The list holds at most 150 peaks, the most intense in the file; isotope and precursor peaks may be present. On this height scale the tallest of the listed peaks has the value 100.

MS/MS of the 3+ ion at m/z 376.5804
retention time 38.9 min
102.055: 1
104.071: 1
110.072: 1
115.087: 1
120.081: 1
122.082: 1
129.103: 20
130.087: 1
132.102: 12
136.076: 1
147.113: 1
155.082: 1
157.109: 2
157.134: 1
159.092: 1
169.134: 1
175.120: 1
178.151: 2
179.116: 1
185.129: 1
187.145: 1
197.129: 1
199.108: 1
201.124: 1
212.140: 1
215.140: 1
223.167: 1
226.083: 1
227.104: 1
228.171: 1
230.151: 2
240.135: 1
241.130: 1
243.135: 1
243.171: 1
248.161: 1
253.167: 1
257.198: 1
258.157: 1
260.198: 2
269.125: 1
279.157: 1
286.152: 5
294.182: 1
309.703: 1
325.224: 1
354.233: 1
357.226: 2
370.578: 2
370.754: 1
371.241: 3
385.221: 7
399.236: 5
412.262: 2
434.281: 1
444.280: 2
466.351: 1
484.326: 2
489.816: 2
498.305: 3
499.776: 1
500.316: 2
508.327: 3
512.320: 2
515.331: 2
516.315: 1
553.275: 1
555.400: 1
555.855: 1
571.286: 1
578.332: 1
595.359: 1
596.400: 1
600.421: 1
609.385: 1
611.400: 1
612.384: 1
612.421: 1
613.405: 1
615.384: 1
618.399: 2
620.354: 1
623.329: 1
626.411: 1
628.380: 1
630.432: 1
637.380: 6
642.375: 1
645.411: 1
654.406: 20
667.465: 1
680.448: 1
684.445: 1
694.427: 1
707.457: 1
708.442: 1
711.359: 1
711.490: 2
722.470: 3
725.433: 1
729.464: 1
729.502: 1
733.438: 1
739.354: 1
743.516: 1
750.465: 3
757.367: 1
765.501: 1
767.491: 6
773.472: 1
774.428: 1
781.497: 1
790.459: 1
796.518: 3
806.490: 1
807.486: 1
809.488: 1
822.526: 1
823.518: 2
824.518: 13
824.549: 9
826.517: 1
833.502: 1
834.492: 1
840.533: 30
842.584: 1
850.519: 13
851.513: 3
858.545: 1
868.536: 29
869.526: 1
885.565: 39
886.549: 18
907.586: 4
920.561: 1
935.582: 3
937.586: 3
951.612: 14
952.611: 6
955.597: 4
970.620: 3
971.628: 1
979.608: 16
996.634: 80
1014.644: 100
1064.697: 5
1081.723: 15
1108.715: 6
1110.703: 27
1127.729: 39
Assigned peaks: {"132.10": "y1 +L", "260.20": "y2 +K", "630.43": "y5 +RLT", "743.52": "y6 +L", "842.58": "y7 +V", "286.15": "b2 +RE", "385.22": "b3 +V", "498.31": "b4 +L", "654.41": "b5 +R", "767.49": "b6 +L", "868.54": "b7 +T", "996.63": "b8 +K", "243.17": "y2-NH3", "612.42": "y5-H2O", "613.41": "y5-NH3", "269.13": "b2-NH3", "637.38": "b5-NH3", "750.47": "b6-NH3", "979.61": "b8-NH3", "489.82": "b8-H2O++", "258.16": "a2", "357.23": "a3", "626.41": "a5", "370.58": "precursor-H2O+++", "1127.73": "precursor", "371.24": "internal-RLT", "484.33": "internal-LRLT", "102.06": "E immonium"}
Match: REVLRLTKL (firm)
Bond coverage: 7 of 8 | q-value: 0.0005 | Protein's organism: Homo sapiens

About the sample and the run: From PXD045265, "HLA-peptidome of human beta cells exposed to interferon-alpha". Sample: Homo sapiens. Sample details: strain: ECN90 beta-cell line; material: pancreatic beta cells; treatment: interferon-alpha; fraction: even HPLC fractions pool. Take into account that no protease digestion was applied to these peptides. Spectra from Q Exactive HF.